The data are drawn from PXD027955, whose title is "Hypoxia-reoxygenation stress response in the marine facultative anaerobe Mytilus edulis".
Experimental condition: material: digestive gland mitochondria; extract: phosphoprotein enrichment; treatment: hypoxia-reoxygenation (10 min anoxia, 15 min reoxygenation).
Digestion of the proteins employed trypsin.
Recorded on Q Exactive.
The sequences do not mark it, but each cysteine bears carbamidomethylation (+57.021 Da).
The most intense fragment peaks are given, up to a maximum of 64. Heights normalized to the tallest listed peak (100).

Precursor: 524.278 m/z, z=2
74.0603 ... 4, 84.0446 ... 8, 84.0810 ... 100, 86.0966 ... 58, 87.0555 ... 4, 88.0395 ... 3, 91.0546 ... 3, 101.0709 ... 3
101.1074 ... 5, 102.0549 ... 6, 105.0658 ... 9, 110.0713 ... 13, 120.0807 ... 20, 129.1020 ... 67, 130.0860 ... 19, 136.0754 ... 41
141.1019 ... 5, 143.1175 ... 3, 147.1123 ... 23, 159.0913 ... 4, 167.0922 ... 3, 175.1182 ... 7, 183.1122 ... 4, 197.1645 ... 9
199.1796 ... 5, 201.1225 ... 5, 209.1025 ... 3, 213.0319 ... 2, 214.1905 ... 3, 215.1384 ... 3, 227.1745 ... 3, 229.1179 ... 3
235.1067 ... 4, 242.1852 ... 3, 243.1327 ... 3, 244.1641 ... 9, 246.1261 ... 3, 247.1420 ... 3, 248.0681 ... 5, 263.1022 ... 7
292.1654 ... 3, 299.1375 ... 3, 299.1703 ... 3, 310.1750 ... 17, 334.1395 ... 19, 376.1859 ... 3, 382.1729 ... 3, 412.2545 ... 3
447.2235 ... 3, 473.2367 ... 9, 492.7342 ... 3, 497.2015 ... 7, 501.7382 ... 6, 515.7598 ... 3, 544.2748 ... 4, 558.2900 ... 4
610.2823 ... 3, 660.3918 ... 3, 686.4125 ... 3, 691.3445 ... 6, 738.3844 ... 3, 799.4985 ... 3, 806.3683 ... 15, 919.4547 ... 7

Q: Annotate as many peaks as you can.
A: [(147.1123, "y1 +K"), (310.1750, "y2 +Y"), (473.2367, "y3 +Y"), (544.2748, "y4 +A"), (691.3445, "y5 +F"), (806.3683, "y6 +D"), (919.4547, "y7 +I"), (242.1852, "b2 +KI"), (738.3844, "b6"), (129.1020, "y1-H2O"), (130.0860, "y1-NH3"), (292.1654, "y2-H2O"), (558.2900, "b5-NH3"), (101.1074, "a1"), (214.1905, "a2"), (515.7598, "parent-NH3++"), (334.1395, "DFA internal"), (376.1859, "IDF internal"), (382.1729, "FAY internal"), (447.2235, "IDFA internal"), (497.2015, "DFAY internal"), (84.0810, "K-NH3 immonium"), (86.0966, "L/I immonium"), (88.0395, "D immonium"), (120.0807, "F immonium"), (136.0754, "Y immonium")]

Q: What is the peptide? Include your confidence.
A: KIDFAYYK [99%]

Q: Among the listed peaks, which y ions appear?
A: y1, y2, y3, y4, y5, y6 and y7.

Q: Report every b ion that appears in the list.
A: b2 and b6.

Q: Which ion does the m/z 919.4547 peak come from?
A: Identity of m/z 919.4547: y7 - the last 7 residues (IDFAYYK), charge 1+.

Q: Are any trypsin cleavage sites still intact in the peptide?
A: 1 in total, after K1.